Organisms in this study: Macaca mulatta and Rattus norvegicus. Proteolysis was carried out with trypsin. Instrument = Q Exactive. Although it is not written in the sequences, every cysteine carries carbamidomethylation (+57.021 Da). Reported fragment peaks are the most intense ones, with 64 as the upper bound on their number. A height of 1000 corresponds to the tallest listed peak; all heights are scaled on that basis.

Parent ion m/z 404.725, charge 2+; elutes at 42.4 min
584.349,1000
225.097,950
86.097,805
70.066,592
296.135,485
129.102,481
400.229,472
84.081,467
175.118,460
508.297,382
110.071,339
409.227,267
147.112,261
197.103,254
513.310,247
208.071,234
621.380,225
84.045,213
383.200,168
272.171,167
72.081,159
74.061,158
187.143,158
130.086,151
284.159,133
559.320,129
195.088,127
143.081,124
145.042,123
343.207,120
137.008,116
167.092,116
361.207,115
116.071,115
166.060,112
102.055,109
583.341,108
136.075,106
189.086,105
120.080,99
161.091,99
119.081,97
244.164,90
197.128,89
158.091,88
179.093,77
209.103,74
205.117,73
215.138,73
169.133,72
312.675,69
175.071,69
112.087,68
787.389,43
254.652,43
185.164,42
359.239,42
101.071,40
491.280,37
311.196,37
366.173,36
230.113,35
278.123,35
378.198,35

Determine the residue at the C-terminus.
Arginine, R.

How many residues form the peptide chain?
The peptide has 8 residues.

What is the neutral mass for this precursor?
The expression (m/z − 1.00728) × 2 evaluates to 807.435 Da.

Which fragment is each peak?
- imm P, 70.066
- imm L/I, 86.097
- imm H, 110.071
- imm R-NH3, 112.087
- y1-NH3, 158.091
- y1, 175.118
- a2, 197.103
- internal-HA, 209.103
- b2, 225.097
- b3-H2O, 278.123
- b3, 296.135
- y7 2+, 361.207
- y4-NH3, 383.200
- y4, 400.229
- y5, 513.310
- y6, 584.349

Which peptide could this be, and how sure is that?
SHALPGAR [near certain, 99%]

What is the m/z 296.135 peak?
The ion observed at m/z 296.135 is b3. It represents the first 3 residues (SHA), charge 1+.

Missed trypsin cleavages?
There are none.